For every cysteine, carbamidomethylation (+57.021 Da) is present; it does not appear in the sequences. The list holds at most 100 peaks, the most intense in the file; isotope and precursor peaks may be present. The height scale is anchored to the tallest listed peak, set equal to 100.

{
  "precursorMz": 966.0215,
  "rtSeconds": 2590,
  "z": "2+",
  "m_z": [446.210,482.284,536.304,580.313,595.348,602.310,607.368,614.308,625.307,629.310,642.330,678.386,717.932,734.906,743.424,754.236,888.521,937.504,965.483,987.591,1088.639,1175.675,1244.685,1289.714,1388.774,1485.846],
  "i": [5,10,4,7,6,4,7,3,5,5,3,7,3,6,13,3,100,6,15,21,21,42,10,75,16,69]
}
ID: MISNPVNSTVPIAAEIFK - firm
Modified residues: none; Precursor mass error: +2.6 ppm; Explained intensity: 84%; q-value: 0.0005; Order not shown by the fragments: M1-N4, P11-I12, E15-K18
Fragment annotation: 536.304 [y4], 678.386 [y6 +AA], 888.521 [y8 +PI], 987.591 [y9 +V], 1088.639 [y10 +T], 1175.675 [y11 +S], 1289.714 [y12 +N], 1388.774 [y13 +V], 1485.846 [y14 +P], 743.424 [y14^2], 446.210 [b4], 642.330 [b6 +PV], 734.906 [y14-NH3^2], 625.307 [b6-NH3], 595.348 [internal PIAAEI]

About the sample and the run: Organism: Arabidopsis thaliana. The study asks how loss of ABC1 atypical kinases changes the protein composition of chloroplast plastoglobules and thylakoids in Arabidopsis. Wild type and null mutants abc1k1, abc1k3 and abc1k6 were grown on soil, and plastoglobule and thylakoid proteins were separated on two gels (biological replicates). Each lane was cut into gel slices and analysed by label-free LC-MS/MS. Digestion protease: trypsin. The experiment used Q Exactive as its mass spectrometer.